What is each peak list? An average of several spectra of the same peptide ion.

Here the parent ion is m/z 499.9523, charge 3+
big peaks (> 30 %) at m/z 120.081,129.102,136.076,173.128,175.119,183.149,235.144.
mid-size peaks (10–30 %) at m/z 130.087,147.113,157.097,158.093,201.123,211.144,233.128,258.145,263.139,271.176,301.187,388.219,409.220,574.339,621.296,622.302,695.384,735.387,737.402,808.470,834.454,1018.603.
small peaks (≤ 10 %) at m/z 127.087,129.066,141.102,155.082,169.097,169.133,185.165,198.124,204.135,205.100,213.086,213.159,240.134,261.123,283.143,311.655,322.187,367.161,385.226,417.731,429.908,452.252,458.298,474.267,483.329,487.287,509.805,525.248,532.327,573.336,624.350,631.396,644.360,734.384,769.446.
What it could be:
* PIPGDPIIAHVSPGK - 99%
Theoretical neutral mass: 1496.8351 Da; Cleavages seen: 10 of 14; Protein: Bifunctional (p)ppGpp synthase/hydrolase SpoT (spoT, P0AG24); Taxon: Escherichia coli; Order not shown by the fragments: P1-I2, P3-D5, P6-I7
Explained peaks: 129.102 -> y1-H2O, 130.087 -> y1-NH3, 147.113 -> y1, 183.149 -> a2, 204.135 -> y2, 211.144 -> b2, 235.144 -> y5-H2O++, 301.187 -> y3, 322.187 -> int(IAH), 367.161 -> int(PGDP), 388.219 -> y4, 429.908 -> y13+++, 487.287 -> y5, 509.805 -> y10++, 532.327 -> int(PIIAH), 624.350 -> y6, 631.396 -> int(PIIAHV), 644.360 -> y13++, 695.384 -> y7, 808.470 -> y8, 1018.603 -> y10

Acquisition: Organism(s): Escherichia coli. MS2 fragmentation method: HCD.